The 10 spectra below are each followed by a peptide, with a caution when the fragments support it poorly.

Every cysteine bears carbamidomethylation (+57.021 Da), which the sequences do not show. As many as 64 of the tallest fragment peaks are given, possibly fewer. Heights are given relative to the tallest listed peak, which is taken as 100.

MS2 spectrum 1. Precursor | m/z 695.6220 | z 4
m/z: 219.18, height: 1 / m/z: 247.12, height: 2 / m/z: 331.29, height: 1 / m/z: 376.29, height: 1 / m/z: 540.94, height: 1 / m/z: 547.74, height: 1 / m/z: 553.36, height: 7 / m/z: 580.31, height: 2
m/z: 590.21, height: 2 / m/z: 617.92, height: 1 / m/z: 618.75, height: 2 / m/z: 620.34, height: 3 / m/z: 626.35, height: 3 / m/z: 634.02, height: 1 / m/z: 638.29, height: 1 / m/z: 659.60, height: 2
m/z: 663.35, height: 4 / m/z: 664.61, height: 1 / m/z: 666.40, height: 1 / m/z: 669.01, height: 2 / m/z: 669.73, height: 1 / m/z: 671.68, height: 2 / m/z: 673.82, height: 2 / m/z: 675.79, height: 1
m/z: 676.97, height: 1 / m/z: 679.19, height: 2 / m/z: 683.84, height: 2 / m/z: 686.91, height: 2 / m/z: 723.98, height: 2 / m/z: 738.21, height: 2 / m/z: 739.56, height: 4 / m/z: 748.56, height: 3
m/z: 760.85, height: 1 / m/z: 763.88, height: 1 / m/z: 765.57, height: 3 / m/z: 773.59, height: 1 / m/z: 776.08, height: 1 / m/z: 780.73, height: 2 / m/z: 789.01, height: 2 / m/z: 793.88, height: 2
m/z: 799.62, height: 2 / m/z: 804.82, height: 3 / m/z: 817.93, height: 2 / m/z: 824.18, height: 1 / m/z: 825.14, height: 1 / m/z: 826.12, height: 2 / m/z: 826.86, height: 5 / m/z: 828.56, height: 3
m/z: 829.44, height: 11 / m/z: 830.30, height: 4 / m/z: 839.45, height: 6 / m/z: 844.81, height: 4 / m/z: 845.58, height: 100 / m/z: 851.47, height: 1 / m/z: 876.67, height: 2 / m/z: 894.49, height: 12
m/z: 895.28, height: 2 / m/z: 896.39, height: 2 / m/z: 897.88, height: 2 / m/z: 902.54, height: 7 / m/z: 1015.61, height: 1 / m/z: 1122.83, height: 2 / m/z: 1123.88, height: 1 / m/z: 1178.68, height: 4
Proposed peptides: no peptide assigned

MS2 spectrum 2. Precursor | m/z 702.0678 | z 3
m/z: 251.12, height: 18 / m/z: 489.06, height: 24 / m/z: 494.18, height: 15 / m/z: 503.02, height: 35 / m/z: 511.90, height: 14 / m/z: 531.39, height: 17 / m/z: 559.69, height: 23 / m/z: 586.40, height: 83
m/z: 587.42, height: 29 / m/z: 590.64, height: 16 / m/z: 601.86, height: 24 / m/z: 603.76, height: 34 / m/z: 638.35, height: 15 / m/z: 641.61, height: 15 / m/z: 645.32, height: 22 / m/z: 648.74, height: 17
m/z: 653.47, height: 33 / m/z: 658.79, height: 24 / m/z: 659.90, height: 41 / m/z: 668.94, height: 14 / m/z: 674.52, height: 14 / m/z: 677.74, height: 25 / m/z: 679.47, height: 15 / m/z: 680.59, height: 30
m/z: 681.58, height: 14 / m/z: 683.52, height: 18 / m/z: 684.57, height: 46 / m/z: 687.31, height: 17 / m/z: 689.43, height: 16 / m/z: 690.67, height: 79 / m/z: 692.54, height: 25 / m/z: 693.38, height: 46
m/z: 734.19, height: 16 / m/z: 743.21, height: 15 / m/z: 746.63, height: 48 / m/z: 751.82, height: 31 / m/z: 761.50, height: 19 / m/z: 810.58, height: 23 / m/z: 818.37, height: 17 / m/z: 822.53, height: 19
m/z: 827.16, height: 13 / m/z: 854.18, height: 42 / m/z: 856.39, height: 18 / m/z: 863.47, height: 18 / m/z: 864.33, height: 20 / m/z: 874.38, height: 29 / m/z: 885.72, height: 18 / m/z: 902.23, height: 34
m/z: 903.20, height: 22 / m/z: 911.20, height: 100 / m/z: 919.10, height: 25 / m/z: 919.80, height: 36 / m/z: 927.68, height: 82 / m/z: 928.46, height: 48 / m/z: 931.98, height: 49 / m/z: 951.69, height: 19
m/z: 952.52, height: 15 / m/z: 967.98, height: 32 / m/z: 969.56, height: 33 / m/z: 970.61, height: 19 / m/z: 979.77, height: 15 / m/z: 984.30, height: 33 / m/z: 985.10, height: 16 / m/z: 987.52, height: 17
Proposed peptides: not identified

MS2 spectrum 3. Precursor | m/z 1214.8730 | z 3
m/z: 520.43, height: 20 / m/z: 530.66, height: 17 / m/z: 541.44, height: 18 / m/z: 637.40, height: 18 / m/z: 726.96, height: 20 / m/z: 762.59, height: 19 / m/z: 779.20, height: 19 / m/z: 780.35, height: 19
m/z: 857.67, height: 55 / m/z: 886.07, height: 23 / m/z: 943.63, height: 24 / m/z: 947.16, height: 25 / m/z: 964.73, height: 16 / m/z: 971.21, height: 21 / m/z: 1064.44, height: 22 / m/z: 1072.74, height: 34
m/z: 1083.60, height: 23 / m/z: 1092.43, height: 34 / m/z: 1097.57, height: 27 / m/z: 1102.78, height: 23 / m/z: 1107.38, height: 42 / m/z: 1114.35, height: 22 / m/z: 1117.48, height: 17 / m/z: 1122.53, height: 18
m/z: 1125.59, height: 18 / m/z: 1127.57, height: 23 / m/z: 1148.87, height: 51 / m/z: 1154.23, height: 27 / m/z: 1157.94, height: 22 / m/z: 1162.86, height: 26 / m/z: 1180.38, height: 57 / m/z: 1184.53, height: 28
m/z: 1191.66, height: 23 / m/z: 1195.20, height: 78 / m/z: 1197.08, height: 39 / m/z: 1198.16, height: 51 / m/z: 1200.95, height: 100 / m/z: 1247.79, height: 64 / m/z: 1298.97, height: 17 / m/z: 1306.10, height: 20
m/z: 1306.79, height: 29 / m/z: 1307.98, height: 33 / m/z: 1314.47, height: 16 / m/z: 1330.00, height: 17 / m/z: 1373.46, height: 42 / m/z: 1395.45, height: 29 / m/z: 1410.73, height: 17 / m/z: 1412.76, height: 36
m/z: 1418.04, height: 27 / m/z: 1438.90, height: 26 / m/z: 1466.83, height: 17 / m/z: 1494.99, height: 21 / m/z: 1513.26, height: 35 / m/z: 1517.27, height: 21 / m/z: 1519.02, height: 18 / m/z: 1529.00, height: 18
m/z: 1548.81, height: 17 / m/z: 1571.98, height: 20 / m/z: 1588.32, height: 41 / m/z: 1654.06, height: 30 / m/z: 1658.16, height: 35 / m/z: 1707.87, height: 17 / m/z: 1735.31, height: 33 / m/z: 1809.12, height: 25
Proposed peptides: unidentified

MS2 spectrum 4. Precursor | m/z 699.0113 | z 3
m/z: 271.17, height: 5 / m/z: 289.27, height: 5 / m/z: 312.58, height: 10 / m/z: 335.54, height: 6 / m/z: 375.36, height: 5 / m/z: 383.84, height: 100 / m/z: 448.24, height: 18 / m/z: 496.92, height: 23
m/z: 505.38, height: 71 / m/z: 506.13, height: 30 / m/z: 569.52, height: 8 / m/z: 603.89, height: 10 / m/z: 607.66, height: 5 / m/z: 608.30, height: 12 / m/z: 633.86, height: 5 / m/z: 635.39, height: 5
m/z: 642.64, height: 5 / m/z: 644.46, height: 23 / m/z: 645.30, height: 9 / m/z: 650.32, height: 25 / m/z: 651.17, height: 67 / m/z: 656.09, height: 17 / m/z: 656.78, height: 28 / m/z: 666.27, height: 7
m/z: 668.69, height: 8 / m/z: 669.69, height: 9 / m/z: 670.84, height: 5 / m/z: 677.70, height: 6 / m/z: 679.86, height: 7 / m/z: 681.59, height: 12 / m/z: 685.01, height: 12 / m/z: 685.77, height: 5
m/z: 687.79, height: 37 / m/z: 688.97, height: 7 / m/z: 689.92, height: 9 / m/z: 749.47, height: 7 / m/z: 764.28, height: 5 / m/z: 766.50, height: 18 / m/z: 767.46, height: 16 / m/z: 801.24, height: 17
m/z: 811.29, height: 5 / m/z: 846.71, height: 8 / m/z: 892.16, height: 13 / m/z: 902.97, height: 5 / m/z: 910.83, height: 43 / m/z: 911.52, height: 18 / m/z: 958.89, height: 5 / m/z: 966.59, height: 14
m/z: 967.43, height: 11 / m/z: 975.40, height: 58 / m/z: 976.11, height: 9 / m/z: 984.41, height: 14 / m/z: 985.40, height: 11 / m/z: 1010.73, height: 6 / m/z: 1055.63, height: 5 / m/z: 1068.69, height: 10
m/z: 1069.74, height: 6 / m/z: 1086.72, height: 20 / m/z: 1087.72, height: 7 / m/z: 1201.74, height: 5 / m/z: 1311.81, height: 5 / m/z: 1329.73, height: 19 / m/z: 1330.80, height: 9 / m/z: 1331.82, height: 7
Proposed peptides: unidentified

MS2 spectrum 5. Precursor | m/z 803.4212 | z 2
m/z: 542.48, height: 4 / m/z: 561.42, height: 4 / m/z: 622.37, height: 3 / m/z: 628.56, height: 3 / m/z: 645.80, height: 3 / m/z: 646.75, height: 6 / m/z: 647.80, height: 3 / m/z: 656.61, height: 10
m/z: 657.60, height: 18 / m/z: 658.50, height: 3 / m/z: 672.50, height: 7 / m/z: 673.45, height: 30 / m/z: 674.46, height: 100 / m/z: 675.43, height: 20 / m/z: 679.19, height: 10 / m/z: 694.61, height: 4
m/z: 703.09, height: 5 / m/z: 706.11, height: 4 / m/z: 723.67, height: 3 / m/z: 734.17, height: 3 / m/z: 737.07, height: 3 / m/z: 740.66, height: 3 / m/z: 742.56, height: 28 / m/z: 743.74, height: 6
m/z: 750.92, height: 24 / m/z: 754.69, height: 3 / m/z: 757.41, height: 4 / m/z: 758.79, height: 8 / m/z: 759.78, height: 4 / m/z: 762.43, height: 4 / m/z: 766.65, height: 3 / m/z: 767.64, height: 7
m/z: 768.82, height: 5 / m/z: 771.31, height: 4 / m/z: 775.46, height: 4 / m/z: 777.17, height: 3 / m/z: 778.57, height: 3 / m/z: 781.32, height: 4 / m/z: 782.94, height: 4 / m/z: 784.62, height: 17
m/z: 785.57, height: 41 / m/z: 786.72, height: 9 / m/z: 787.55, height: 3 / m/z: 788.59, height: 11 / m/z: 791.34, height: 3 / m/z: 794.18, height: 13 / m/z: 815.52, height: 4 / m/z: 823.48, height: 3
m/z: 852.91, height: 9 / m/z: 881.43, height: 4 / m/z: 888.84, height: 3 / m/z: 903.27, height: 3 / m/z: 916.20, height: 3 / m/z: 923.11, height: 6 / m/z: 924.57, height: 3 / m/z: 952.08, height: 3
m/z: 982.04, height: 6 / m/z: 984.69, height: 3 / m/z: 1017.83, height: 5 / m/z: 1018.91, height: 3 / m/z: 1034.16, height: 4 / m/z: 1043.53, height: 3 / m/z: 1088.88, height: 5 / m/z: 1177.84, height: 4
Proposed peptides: no confident match

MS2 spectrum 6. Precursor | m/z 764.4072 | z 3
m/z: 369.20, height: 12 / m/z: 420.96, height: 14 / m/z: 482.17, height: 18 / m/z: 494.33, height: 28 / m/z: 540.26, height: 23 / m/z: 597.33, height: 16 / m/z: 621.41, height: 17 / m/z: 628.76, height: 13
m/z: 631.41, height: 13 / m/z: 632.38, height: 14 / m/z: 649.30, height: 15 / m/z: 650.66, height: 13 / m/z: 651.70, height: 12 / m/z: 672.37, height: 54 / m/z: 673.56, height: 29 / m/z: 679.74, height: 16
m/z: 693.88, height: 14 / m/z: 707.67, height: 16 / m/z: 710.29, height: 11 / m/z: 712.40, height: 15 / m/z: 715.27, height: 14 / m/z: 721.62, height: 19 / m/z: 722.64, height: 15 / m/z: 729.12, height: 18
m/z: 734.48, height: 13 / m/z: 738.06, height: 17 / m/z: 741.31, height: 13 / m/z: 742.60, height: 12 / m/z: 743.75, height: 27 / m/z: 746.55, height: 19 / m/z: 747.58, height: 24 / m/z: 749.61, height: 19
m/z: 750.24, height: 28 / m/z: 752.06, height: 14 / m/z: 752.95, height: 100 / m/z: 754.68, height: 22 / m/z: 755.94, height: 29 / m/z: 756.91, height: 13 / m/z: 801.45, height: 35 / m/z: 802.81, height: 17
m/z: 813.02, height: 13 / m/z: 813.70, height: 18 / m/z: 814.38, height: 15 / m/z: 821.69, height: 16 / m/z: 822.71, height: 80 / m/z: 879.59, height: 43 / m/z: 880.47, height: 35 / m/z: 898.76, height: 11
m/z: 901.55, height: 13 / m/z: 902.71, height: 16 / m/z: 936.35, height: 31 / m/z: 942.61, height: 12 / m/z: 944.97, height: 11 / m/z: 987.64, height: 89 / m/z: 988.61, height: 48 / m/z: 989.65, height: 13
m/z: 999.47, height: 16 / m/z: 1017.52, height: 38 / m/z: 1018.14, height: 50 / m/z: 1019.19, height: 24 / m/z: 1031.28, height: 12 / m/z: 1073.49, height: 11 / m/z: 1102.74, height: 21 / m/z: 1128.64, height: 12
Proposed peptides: no peptide assigned

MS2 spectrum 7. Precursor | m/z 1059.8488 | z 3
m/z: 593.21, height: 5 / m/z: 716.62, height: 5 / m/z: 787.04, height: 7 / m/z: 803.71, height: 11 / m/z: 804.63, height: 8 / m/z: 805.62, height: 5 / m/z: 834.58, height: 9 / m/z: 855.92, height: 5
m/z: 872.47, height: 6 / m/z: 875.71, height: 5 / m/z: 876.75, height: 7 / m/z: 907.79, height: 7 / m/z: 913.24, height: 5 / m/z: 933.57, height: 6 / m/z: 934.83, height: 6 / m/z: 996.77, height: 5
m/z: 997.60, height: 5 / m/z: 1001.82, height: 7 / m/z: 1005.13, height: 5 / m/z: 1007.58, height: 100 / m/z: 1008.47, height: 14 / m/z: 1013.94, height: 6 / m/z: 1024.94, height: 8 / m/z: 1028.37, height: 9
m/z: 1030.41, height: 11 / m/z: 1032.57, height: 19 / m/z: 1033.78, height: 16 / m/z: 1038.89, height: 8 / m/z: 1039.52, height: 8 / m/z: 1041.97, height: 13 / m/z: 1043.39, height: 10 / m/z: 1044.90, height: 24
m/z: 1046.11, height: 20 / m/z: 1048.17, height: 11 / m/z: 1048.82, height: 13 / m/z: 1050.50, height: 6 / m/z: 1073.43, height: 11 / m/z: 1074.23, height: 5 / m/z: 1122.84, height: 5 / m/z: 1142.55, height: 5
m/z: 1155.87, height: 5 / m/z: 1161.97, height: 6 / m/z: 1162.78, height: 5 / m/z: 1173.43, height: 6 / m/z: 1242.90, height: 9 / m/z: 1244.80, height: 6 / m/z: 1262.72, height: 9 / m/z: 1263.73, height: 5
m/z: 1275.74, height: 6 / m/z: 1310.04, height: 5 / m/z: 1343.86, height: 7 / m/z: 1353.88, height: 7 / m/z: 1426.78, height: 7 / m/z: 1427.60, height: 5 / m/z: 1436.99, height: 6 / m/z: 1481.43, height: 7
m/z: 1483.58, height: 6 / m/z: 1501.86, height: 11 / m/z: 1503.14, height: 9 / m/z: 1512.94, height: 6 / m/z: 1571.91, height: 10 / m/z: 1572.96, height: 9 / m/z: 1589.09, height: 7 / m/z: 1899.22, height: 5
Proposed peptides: unidentified

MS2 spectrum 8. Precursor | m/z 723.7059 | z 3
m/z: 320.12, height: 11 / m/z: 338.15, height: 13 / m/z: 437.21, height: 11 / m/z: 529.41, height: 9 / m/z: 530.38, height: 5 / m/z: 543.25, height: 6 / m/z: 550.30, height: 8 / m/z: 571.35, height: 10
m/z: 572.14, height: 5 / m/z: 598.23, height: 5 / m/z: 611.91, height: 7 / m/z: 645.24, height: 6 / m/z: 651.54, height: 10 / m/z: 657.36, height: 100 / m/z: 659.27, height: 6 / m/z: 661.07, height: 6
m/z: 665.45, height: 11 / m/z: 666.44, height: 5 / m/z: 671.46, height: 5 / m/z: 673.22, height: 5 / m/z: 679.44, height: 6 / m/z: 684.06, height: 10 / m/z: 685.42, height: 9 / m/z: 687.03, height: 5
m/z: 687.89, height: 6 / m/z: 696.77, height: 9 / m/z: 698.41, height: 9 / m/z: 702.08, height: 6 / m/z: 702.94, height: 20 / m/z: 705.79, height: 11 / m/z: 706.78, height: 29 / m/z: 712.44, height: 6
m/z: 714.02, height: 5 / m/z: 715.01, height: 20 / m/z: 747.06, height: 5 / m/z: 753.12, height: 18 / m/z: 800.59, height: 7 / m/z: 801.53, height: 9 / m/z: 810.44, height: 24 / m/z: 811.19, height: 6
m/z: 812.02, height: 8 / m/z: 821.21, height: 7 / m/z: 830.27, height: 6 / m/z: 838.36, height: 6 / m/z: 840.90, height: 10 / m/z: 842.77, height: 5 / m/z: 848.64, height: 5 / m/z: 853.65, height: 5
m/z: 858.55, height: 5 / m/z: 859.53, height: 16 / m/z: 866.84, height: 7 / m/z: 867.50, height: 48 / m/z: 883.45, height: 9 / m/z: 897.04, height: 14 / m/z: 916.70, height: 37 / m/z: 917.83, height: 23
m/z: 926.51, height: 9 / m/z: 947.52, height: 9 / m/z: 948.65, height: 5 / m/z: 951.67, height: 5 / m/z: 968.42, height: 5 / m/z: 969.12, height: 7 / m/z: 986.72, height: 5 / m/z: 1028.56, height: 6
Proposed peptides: unidentified

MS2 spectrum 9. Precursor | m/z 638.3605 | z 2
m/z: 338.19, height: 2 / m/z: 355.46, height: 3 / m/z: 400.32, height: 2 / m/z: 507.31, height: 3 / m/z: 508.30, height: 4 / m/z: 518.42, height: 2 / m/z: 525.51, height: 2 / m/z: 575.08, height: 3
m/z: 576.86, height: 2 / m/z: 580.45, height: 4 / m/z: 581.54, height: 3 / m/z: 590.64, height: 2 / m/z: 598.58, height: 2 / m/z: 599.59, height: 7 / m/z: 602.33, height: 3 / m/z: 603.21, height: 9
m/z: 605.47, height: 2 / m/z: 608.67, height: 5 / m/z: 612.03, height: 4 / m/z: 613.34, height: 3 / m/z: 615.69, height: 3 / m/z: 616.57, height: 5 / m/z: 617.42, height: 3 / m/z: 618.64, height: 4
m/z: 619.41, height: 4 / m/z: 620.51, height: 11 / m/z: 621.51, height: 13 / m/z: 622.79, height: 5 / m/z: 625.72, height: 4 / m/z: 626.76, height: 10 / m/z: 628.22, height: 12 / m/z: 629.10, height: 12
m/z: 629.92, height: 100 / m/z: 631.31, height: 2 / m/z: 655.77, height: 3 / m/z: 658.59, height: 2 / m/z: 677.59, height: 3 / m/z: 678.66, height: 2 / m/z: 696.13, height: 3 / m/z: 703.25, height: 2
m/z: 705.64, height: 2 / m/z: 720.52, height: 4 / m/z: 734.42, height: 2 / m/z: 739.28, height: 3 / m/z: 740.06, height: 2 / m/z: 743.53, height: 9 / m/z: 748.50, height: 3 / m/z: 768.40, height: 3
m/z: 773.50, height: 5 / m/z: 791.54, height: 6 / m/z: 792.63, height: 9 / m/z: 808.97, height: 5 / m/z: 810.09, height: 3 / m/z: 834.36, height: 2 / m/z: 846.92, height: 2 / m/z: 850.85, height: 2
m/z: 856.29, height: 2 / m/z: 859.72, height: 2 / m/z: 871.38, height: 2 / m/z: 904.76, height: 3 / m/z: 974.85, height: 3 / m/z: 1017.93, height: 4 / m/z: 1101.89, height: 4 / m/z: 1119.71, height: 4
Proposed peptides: unknown

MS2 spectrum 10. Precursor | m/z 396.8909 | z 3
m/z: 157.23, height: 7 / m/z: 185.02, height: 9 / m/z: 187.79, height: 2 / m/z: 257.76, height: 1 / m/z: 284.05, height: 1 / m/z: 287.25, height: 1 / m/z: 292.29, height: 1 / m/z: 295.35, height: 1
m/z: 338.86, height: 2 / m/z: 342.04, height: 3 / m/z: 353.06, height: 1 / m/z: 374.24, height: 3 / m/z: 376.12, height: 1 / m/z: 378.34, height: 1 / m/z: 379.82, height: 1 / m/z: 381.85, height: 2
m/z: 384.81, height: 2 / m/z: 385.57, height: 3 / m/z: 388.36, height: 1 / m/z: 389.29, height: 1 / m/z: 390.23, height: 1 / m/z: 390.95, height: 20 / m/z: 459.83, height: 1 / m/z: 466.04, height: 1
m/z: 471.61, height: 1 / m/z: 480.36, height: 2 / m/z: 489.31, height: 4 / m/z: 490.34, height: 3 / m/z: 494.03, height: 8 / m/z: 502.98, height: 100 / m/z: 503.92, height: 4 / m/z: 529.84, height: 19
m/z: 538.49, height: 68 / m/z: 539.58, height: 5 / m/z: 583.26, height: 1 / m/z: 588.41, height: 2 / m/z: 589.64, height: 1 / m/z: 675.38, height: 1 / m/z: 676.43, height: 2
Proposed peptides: none found

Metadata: The origin of the sample is Mus musculus. Analysis was carried out on LTQ Orbitrap Elite. Fragment m/z values are accurate only to about 0.5.